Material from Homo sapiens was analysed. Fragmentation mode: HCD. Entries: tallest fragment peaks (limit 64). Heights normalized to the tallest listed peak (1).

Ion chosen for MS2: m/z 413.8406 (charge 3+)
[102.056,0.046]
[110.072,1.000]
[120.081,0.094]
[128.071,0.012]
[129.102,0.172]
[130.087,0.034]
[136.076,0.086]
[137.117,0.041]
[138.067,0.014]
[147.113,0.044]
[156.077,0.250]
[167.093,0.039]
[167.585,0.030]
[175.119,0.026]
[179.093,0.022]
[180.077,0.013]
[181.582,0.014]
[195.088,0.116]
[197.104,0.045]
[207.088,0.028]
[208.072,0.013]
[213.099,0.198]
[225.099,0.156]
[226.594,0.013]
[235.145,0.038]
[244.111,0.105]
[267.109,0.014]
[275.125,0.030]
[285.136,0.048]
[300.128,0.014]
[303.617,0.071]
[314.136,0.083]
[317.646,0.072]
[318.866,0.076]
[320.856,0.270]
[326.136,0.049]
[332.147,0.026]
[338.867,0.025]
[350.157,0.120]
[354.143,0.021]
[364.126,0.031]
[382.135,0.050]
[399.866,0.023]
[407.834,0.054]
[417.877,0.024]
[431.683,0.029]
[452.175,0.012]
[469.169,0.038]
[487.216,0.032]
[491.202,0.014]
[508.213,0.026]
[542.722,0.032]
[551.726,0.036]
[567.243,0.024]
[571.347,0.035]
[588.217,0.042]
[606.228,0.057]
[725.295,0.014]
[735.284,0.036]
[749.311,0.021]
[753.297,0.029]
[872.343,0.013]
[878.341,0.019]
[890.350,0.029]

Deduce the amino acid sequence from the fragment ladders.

Neutral precursor mass: 1238.500 Da, from m/z 413.8406 at charge 3+.

Beginning at water plus a proton (19.018), read the y ions from the C-terminus:
y1 156.077: +137.059 = H
y2 213.099: +57.022 = G
y3 350.157: +137.058 = H
y4 487.216: +137.059 = H
y6 749.311: +262.095 = a mass that would fit D + F, or M + M
The gap from the last y ion to the whole peptide (MH+) is 490.20, which corresponds to a gap of unknown composition

For the b series, read from the N-terminus and start from a proton (1.007):
b2 225.099: +224.092 = a mass that would fit H + S
b4 491.202: +266.103 = a mass that would fit E + H
b5 606.228: +115.026 = D
b6 753.297: +147.069 = F
b7 890.350: +137.053 = H
Step from the last b ion to MH+ less water: 331.15 = a gap of unknown composition

Combined: <224.092><266.103>DFHHGH. These steps give only the mass of each gap.

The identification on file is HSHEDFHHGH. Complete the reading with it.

224.092 = HS (calculated 224.091)
266.103 = HE (calculated 266.102)
Its calculated mass is 1238.497 Da, and the precursor gives 1238.500.

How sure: confident, 99%
Assignments: immonium H (110.072), y(1) (156.077), y(2) (213.099), b(2) (225.099), y(3) (350.157), y(2)-H2O (195.088), y(4)^2+ (244.111), immonium F (120.081), y(5)^2+ (317.646), b(5)^2+ (303.617), b(5) (606.228), parent-H2O^3+ (407.834), HED internal (382.135), FH internal (285.136), immonium E (102.056), a(2) (197.104), b(5)-H2O (588.217), SHED internal (469.169), y(9)^2+ (551.726), b(6)-H2O (735.284), b(9)^2+ (542.722), y(4) (487.216), HED-H2O internal (364.126), HH internal (275.125), b(7) (890.350), b(6) (753.297), b(2)-H2O (207.088), y(3)-H2O (332.147), y(8)^2+ (508.213), SHE internal (354.143), y(6) (749.311), HE internal (267.109), b(3)^2+ (181.582), b(4) (491.202), y(1)-H2O (138.067), b(7)-H2O (872.343)